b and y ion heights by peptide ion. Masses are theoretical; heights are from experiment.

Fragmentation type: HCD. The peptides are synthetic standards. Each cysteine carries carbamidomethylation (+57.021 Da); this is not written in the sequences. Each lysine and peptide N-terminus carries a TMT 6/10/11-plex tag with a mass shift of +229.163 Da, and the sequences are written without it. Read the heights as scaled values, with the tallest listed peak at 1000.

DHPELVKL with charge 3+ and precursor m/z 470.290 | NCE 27
241.632 : 40 "b2++"
290.158 : 20 "b3++"
345.197 : 120 "b1"
354.679 : 750 "b4++"
411.221 : 480 "b5++"
460.756 : 120 "b6++"
464.307 : 750 "y6++"
482.256 : 1000 "b2"
489.360 : 530 "y2"
588.428 : 330 "y3"
701.512 : 330 "y4"
708.351 : 40 "b4"
821.435 : 20 "b5"
830.555 : 60 "y5"
927.608 : 10 "y6"

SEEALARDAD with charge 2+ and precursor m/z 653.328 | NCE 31
205.082 : 60 "y2"
317.202 : 130 "b1"
446.245 : 180 "b2"
476.210 : 50 "y4"
493.777 : 360 "b7++"
547.247 : 60 "y5"
551.291 : 1000 "b8++"
575.287 : 250 "b3"
586.809 : 500 "b9++"
646.325 : 330 "b4"
731.368 : 240 "y7"
759.409 : 390 "b5"
830.446 : 160 "b6"
860.411 : 140 "y8"
989.453 : 90 "y9"

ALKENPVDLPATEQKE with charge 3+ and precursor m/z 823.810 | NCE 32
301.207 : 20 "b1"
386.278 : 20 "b3++"
414.291 : 10 "b2"
450.800 : 70 "b4++"
505.318 : 50 "y2"
507.821 : 240 "b5++"
516.282 : 110 "y7++"
556.347 : 90 "b6++"
572.824 : 10 "y8++"
605.882 : 170 "b7++"
633.377 : 70 "y3"
663.395 : 1000 "b8++"
719.937 : 350 "b9++"
762.419 : 50 "y4"
768.464 : 30 "b10++"
803.982 : 40 "b11++"
854.506 : 10 "b12++"
863.467 : 80 "y5"
900.592 : 20 "b4"
919.027 : 10 "b13++"
934.504 : 60 "y6"
1014.635 : 40 "b5"
1031.557 : 390 "y7"
1085.112 : 10 "y15++"
1144.641 : 130 "y8"
1259.668 : 90 "y9"
1325.783 : 60 "b8"
1438.867 : 40 "b9"
1455.789 : 30 "y11"

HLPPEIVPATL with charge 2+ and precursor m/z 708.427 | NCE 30
132.102 : 20 "y1"
233.150 : 360 "y2"
304.187 : 60 "y3"
367.229 : 190 "b1"
401.239 : 990 "y4"
402.234 : 550 "b5++"
458.776 : 540 "b6++"
480.313 : 860 "b2"
500.308 : 80 "y5"
508.311 : 270 "b7++"
556.837 : 50 "b8++"
577.366 : 50 "b3"
592.355 : 40 "b9++"
803.461 : 210 "b5"
916.545 : 440 "b6"
1015.614 : 1000 "b7"
1183.704 : 40 "b9"

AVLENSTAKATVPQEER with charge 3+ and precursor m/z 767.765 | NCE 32
175.119 : 670 "y1"
301.207 : 420 "b1"
304.162 : 950 "y2"
400.276 : 410 "b2"
433.204 : 30 "y3"
513.360 : 200 "b3"
561.263 : 30 "y4"
642.402 : 230 "b4"
643.867 : 170 "y9++"
658.315 : 630 "y5"
679.385 : 210 "y10++"
686.914 : 460 "b9++"
722.432 : 340 "b10++"
729.909 : 90 "y11++"
756.445 : 150 "b5"
772.956 : 620 "b11++"
822.490 : 1000 "b12++"
830.447 : 260 "y13++"
843.477 : 70 "b6"
858.432 : 170 "y7"
894.968 : 190 "y14++"
929.469 : 210 "y8"
935.046 : 80 "b14++"
944.525 : 50 "b7"
951.510 : 260 "y15++"
999.567 : 410 "b15++"
1001.044 : 230 "y16++"
1015.562 : 80 "b8"
1064.089 : 240 "b16++"
1286.727 : 50 "y9"

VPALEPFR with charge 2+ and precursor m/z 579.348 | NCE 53
175.119 : 1000 "y1"
322.187 : 220 "y2"
329.239 : 730 "b1"
419.240 : 620 "y3"
426.291 : 110 "b2"
497.328 : 420 "b3"
548.283 : 30 "y4"
610.413 : 110 "b4"
661.367 : 40 "y5"
732.404 : 50 "y6"
739.455 : 30 "b5"
829.457 : 100 "y7"

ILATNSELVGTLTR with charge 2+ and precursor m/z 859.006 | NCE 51
175.119 : 580 "y1"
276.167 : 100 "y2"
343.254 : 1000 "b1"
389.251 : 60 "y3"
456.338 : 570 "b2"
490.298 : 30 "y4"
527.375 : 390 "b3"
547.320 : 60 "y5"
628.423 : 190 "b4"
646.388 : 30 "y6"
742.466 : 160 "b5"
759.472 : 50 "y7"
829.498 : 90 "b6"
888.515 : 10 "y8"
958.541 : 100 "b7"
975.547 : 10 "y9"
1071.625 : 10 "b8"